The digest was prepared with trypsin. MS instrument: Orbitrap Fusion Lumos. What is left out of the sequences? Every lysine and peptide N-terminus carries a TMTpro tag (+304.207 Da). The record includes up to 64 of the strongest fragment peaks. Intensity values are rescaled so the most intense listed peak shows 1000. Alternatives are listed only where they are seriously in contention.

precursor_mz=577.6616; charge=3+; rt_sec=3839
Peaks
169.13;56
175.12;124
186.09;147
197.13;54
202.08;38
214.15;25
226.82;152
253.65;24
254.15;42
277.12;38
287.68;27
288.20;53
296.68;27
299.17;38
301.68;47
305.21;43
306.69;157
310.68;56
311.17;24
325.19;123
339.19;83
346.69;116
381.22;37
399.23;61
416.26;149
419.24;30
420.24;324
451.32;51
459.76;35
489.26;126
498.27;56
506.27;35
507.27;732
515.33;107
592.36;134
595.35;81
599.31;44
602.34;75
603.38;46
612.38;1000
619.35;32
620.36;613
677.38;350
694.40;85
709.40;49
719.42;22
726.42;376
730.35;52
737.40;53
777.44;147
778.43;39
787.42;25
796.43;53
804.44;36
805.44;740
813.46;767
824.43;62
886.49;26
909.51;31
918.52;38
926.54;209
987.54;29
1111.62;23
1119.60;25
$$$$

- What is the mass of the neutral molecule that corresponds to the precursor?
  Applying (m/z − 1.00728) × 3 yields 1729.963 Da.

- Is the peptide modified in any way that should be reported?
  Yes. On the peptide: deamidation on N1.

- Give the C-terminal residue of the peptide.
  That is arginine (R).

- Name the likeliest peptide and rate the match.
  N(+0.98)SIGQLSNPVQIR (confidence 99%)

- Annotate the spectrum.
  internal-PV-CO 169.13
y1 175.12
internal-GQ 186.09
internal-PV 197.13
internal-SN 202.08
y2 288.20
internal-IGQ 299.17
cleaved tag 305.21
y5^2+ 306.69
internal-NPV 311.17
internal-PVQ 325.19
y3-NH3 399.23
y3 416.26
b1 420.24
b2-H2O 489.26
b2 507.27
y4 515.33
a3 592.36
y5-NH3 595.35
b3-H2O 602.34
y5 612.38
b3 620.36
b4 677.38
y6-NH3 709.40
y6 726.42
a5 777.44
b5-H2O 787.42
y7-NH3 796.43
b5 805.44
y7 813.46
y8-NH3 909.51
b6 918.52
y8 926.54
b7-H2O 987.54
y10 1111.62
b8 1119.60

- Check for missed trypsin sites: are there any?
  Missed sites: 0.

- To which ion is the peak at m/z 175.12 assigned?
  m/z 175.12 corresponds to y1, i.e. the last residue (R), charge 1+.